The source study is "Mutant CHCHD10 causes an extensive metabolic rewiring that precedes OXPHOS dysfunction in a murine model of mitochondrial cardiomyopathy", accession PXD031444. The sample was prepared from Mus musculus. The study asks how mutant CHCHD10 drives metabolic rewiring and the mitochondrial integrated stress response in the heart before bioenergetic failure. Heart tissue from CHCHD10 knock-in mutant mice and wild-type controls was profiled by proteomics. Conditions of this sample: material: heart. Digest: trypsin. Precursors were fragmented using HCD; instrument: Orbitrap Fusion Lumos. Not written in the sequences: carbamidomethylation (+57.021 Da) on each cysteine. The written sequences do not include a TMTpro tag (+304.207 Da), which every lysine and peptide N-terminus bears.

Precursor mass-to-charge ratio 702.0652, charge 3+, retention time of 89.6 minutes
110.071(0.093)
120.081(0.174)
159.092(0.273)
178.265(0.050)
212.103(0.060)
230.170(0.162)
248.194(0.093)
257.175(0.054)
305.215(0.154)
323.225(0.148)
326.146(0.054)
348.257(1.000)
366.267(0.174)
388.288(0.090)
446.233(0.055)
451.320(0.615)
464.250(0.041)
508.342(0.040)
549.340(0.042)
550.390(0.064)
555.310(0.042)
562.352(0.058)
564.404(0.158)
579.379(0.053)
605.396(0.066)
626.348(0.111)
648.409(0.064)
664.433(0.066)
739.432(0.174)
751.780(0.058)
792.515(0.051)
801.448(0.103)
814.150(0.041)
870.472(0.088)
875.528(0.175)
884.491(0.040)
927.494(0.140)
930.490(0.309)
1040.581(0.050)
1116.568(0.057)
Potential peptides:
1. SAYLMGLNSADLLK [0.90]
Formula: C82[13C]14H160N18[15N]4O27S
Theoretical neutral mass: 2103.1895 Da
Intensity explained: 29%
Cleavages seen: 8 of 13
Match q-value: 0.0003
Fragment matches: 451.320 [y1], 739.432 [b4], 564.404 [y2], 305.215 [intact tag], 927.494 [b6], 626.348 [b3], 870.472 [b5], 792.515 [y4], 1040.581 [b7]